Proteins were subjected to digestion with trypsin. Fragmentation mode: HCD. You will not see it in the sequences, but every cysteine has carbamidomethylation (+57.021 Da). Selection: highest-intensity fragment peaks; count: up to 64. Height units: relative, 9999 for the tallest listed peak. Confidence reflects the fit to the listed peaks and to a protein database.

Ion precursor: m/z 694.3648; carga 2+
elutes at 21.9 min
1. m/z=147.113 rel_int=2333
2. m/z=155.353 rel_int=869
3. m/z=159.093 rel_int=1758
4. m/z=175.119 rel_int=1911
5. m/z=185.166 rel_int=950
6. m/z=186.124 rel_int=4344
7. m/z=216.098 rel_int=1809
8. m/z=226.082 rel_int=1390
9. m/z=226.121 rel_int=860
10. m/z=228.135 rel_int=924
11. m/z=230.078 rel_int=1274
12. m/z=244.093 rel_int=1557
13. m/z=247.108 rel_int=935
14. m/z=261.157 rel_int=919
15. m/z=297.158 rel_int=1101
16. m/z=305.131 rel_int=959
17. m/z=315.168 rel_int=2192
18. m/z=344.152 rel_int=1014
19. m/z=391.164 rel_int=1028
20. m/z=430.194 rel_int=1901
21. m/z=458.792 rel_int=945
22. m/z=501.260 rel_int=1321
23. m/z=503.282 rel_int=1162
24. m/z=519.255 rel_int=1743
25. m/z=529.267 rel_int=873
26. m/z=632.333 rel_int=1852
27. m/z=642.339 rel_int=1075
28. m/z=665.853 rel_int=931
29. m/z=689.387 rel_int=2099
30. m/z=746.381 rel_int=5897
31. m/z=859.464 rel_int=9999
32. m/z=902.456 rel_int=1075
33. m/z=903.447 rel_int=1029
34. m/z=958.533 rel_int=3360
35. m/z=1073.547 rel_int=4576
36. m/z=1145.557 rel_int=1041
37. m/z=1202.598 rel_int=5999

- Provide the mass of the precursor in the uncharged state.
  Mass (neutral) 1386.715 Da, computed as (m/z − 1.00728) × 2.

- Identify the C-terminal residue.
  Arginine [R].

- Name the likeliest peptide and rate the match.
  GKEDVINLTNER
Confidence in the match: very high

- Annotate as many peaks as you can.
  175.119 y1+
519.255 y4+
632.333 y5+
746.381 y6+
859.464 y7+
958.533 y8+
1073.547 y9+
1202.598 y10+
665.853 y11++
186.124 b2+
315.168 b3+
430.194 b4+
529.267 b5+
642.339 b6+
297.158 b3-H2O+
216.098 TN internal
226.082 NE-H2O internal
228.135 IN internal
244.093 NE internal

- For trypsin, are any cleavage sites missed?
  Yes, 1: after K2.

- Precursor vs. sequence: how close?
  Since the calculated m/z is 694.3624, the error works out to +3.4 ppm.